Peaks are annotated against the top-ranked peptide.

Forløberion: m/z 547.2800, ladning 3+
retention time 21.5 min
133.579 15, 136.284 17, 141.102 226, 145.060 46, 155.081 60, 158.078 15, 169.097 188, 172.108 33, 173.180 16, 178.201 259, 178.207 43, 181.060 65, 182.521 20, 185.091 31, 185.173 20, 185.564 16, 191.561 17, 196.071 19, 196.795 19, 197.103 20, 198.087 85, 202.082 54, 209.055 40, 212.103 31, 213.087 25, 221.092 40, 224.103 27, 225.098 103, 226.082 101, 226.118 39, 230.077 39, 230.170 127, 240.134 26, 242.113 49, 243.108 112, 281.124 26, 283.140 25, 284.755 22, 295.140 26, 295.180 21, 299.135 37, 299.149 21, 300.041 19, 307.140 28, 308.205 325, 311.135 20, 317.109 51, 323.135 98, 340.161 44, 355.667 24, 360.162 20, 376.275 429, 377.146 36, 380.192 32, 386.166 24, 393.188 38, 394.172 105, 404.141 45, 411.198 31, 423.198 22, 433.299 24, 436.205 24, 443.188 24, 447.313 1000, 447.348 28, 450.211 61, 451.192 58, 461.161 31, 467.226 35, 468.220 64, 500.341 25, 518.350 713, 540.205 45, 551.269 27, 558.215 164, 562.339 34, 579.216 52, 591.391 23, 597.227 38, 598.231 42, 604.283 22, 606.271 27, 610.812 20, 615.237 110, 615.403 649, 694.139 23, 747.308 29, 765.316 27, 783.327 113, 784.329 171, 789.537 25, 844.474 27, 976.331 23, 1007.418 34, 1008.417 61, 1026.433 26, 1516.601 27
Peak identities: 376.28 -> y1+ | 447.31 -> y2+ | 518.35 -> y3+ | 615.40 -> y4+ | 308.21 -> y4++ | 844.47 -> y7+ | 243.11 -> b2+ | 340.16 -> b3+ | 411.20 -> b4+ | 468.22 -> b5+ | 500.34 -> y3-H2O+ | 225.10 -> b2-H2O+ | 226.08 -> b2-NH3+ | 323.14 -> b3-NH3+ | 393.19 -> b4-H2O+ | 394.17 -> b4-NH3+ | 450.21 -> b5-H2O+ | 451.19 -> b5-NH3+ | 604.28 -> b7-H2O+ | 1007.42 -> b12-H2O+ | 141.10 -> internal-PA-CO | 145.06 -> internal-GS | 155.08 -> internal-GP | 169.10 -> internal-PA | 185.09 -> internal-DP-CO | 202.08 -> internal-SGG | 212.10 -> internal-NP | 213.09 -> internal-DP | 224.10 -> internal-PGS-H2O | 226.12 -> internal-PAG | 230.08 -> internal-GGD | 240.13 -> internal-PAA | 242.11 -> internal-PGS | 283.14 -> internal-NPA | 299.14 -> internal-GPGS | 317.11 -> internal-SGGD | 380.19 -> internal-PAGPG | 386.17 -> internal-PGSSG | 443.19 -> internal-PGSSGG | 467.23 -> internal-PAGPGS | 230.17 -> tag ion
Proposed peptides:
#1 QNPAGPGSSGGDPAAK(+229.16) (prob. 99%)
Modifications: a TMT 6/10/11-plex tag on K16
Cleavages seen: 9 of 15
Source protein: PRKC apoptosis WT1 regulator protein (Pawr, Q925B0)
Measured neutral mass: 1638.818 Da

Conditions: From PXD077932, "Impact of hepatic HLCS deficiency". Species sampled: Mus musculus. The protease used was trypsin. The measurements used Orbitrap Fusion Lumos as the mass spectrometer and HCD for fragmentation.